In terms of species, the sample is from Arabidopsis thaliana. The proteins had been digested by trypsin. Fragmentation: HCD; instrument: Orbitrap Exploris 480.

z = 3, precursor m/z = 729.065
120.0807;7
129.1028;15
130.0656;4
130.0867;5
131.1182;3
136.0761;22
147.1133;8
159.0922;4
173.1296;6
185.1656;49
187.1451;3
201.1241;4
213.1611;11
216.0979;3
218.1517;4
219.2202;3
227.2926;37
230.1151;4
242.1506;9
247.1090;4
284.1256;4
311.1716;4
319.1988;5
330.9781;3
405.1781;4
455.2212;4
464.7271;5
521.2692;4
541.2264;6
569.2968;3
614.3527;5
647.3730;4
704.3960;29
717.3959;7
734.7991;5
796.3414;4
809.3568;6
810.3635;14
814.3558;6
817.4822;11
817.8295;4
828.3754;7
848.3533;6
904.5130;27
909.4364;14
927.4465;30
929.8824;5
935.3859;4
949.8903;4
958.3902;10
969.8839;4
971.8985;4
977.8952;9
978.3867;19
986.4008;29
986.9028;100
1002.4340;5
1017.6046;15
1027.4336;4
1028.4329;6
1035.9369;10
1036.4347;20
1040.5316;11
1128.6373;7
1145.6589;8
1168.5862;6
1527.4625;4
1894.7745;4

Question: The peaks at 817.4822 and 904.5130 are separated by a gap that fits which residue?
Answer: The interval measures 87.0308 and matches serine (S), residue mass 87.0320.

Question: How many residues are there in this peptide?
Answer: 22 residues.

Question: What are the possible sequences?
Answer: {"IPGGDVDSSVIQLSLGNTLTAK": "almost certain, 99%"}

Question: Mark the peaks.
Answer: y1-18 129.1028, y1-17 130.0867, y1 147.1133, y2-17 201.1241, y2 218.1517, y3 319.1988, b6-18 521.2692, int. PGGDVD 541.2264, y6 647.3730, y7 704.3960, b9-18 810.3635, y8 817.4822, b9 828.3754, y9 904.5130, b10-18 909.4364, b10 927.4465, y10 1017.6046, b11 1040.5316, y11-17 1128.6373, y11 1145.6589, b12 1168.5862

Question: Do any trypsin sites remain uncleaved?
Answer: No missed cleavages.

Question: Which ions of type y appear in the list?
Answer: y1, y2, y3, y6, y7, y8, y9, y10 and y11.